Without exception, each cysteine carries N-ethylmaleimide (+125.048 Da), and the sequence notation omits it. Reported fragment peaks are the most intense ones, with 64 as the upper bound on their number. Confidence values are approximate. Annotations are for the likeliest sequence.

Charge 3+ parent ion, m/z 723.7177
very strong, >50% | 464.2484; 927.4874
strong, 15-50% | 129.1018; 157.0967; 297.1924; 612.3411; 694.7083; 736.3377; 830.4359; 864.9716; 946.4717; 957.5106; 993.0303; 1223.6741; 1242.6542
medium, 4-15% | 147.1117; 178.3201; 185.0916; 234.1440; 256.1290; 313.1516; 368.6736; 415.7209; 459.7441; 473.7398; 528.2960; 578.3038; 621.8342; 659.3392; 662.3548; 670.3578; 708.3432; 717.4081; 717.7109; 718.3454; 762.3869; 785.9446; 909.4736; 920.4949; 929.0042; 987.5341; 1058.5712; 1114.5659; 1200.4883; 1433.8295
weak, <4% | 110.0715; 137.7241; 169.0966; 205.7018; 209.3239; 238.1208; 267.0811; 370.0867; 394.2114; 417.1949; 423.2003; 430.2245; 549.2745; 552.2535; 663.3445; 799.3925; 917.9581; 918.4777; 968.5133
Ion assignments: 110.07 Imm-H, 129.10 y1-H2O, 147.11 y1, 157.10 a2, 169.10 internal-PA, 185.09 b2, 234.14 y2, 238.12 b3-H2O, 256.13 b3, 297.19 internal-PAK, 313.15 b4, 368.67 b8++, 394.21 internal-PPAQ, 415.72 y8++, 417.19 b9++, 423.20 b5-H2O, 464.25 y9++, 473.74 b10++, 528.30 y10++, 549.27 b12-NH3++, 612.34 y12++, 621.83 b13++, 662.35 y20+++, 670.36 b14++, 694.71 y21+++, 708.34 a8, 717.41 y14++, 717.71 parent-H2O+++, 736.34 b8, 785.94 y15++, 830.44 y8, 864.97 y17++, 909.47 y9-H2O, 918.48 a10, 920.49 y18-NH3++, 927.49 y9, 929.00 y18++, 946.47 b10, 957.51 y19++, 968.51 b20++, 993.03 y20++, 1114.57 b12, 1223.67 y12, 1242.65 b13
Plausible peptides:
1. SPAGQGTHPLPAKPPAQAQTSK - 0.99
Chemical formula: C94H153N29O30 | Calculated monoisotopic mass: 2168.1338 Da | Matched intensity: 89% | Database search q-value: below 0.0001 | Organism: Rhodotorula toruloides | Observed mass: 2168.131 Da

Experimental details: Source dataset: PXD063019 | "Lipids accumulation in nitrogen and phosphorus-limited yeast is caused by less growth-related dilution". The study covers Yarrowia lipolytica and Rhodotorula toruloides. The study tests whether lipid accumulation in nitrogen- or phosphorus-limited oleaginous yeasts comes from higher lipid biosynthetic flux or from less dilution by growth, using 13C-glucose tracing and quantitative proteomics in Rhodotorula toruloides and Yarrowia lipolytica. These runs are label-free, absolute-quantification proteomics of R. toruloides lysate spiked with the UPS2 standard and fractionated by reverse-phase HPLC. Enzymatic digestion was performed using trypsin. Spectra were acquired by HCD fragmentation.